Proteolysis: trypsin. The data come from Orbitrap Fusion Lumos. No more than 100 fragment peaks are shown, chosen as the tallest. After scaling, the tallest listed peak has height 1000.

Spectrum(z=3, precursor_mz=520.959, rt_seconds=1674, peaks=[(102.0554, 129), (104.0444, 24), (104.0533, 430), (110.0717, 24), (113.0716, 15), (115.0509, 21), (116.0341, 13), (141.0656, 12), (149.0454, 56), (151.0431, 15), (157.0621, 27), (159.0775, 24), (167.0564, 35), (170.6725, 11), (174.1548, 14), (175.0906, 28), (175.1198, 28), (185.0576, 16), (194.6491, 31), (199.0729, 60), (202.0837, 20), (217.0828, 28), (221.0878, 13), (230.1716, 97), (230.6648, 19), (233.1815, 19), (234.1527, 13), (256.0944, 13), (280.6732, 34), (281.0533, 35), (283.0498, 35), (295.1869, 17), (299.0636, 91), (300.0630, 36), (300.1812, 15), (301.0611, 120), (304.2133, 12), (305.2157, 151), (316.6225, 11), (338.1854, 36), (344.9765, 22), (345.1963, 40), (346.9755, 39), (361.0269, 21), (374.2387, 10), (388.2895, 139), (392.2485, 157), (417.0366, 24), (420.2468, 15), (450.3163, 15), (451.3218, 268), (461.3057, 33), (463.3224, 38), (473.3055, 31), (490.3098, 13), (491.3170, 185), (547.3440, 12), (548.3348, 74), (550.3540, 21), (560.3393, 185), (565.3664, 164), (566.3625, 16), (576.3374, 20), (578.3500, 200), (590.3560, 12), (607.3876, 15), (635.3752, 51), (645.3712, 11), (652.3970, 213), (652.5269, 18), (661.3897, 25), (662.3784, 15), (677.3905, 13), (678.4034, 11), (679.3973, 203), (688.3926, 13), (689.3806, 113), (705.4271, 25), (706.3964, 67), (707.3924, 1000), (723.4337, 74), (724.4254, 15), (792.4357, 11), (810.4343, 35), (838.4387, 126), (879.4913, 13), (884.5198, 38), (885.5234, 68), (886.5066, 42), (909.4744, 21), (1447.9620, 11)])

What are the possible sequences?
(+304.21)-SVSEMASNK(+304.21)
Probability correct: 99%
Also possible: n/a

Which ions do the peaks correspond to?
102.0554 is imm. E, 104.0533 is imm. M, 141.0656 is int(AS-H2O), 159.0775 is int(AS), 199.0729 is int(SE-H2O), 202.0837 is int(SN), 217.0828 is int(SE), 305.2157 is tag ion, 392.2485 is b1, 451.3218 is y1, 463.3224 is a2, 473.3055 is b2-H2O, 491.3170 is b2, 548.3348 is y2-NH3, 550.3540 is a3, 560.3393 is b3-H2O, 565.3664 is y2, 578.3500 is b3, 635.3752 is y3-NH3, 652.3970 is y3, 679.3973 is a4, 689.3806 is b4-H2O, 705.4271 is y4-H2O, 707.3924 is b4, 723.4337 is y4, 810.4343 is a5, 838.4387 is b5, 909.4744 is b6

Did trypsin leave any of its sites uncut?
None.

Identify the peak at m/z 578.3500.
m/z 578.3500 = b3; the first 3 residues (SVS), charge 1+.

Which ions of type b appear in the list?
b1, b2, b3, b4, b5 and b6.

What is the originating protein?
3',5'-cyclic-AMP phosphodiesterase 4D (Pde4d, Q01063), residues 238 to 246 (other genes whose proteins hold it: 1).